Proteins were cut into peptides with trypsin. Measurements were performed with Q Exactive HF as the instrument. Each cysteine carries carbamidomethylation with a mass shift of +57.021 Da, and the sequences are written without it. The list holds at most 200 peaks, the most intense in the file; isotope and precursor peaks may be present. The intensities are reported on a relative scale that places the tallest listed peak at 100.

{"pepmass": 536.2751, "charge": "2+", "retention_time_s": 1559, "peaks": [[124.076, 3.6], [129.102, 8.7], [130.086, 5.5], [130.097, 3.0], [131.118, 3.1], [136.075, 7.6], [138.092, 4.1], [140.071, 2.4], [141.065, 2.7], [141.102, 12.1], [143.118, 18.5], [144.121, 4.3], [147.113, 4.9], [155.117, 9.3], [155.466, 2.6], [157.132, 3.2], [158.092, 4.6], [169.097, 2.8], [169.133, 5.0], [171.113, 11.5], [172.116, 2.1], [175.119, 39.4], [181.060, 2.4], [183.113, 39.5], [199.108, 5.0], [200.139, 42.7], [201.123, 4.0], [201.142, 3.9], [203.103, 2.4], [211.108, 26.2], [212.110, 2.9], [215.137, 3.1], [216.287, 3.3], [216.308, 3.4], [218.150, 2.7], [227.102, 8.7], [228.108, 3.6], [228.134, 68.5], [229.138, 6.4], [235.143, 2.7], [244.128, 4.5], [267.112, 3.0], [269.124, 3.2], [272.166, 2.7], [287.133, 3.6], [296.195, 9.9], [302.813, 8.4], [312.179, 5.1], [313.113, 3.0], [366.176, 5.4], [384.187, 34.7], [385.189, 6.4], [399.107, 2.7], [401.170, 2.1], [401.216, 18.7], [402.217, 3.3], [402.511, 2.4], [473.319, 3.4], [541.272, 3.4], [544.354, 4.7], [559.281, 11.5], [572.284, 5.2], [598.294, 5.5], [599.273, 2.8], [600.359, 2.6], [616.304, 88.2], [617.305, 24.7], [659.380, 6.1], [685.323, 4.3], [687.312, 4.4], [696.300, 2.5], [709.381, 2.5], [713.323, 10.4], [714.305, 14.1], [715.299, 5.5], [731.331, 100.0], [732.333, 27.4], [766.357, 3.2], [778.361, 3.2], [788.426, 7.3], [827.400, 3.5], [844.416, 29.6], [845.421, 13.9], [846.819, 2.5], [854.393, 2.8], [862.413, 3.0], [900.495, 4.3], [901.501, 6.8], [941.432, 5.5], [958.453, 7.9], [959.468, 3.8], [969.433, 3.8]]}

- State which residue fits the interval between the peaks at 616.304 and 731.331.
  Observed 115.027, residue mass 115.027, matched to asparagine (N) with deamidation.

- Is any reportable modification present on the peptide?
  Yes. Present: deamidation on N4.

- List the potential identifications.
    ININ[Deamidated]GGTPER [99%]

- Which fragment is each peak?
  [(731.33, "y7"), (616.30, "y6"), (228.13, "b2"), (200.14, "a2"), (175.12, "y1"), (384.19, "y3-NH3"), (844.42, "y8"), (732.33, "y7 M+1"), (211.11, "b2-NH3"), (617.31, "y6 M+1"), (401.22, "y3"), (714.31, "y7-NH3"), (845.42, "y8 M+1"), (559.28, "y5"), (171.11, "TP-CO internal"), (713.32, "y7-H2O"), (227.10, "PE internal"), (958.45, "y9"), (385.19, "y3-NH3 M+1"), (229.14, "b2 M+1"), (598.29, "y6-H2O"), (941.43, "y9-NH3"), (366.18, "y7²⁺"), (199.11, "TP internal"), (158.09, "y1-NH3"), (201.14, "a2 M+1"), (287.13, "y2-NH3"), (827.40, "y8-NH3"), (541.27, "y5-H2O"), (402.22, "y3 M+1"), (212.11, "b2-NH3 M+1"), (599.27, "y6-NH3"), (172.12, "TP-CO internal M+1")]